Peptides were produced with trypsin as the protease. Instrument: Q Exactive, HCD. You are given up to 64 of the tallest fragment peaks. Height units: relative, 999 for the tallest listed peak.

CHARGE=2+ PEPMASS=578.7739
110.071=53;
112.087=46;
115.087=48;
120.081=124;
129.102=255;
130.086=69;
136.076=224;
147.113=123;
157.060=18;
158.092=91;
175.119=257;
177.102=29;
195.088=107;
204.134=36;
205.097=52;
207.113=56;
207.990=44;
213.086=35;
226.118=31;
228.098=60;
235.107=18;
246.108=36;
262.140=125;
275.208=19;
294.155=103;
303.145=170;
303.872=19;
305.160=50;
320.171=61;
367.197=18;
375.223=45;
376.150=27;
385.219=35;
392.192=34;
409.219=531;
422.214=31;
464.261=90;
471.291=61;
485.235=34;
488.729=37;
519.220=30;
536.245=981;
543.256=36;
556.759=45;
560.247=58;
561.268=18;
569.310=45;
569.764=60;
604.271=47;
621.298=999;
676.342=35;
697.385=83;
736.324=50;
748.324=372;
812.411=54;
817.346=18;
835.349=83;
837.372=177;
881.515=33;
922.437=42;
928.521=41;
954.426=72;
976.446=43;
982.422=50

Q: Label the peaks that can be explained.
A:
y1+ +R: 175.12
y3+ +SF: 409.22
y5+ +PD: 621.30
y6+ +D: 736.32
y7+ +T: 837.37
b2+ +YR: 320.17
b4+ +TD: 536.25
b6+ +PD: 748.32
b7+ +S: 835.35
b8+ +F: 982.42
y1-NH3+: 158.09
y2-NH3+: 305.16
y3-NH3+: 392.19
y5-NH3+: 604.27
y8-NH3+: 976.45
y8-NH3++: 488.73
b2-NH3+: 303.15
b4-NH3+: 519.22
b7-H2O+: 817.35
a8+: 954.43
parent-H2O++: 569.76
int SF-CO: 207.11
int DP: 213.09
int SF: 235.11
imm. R-NH3: 112.09
imm. F: 120.08
imm. Y: 136.08

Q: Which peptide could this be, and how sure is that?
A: YRTDPDSFR
Assignment confidence: 99%

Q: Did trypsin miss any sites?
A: 1 missed, following R2.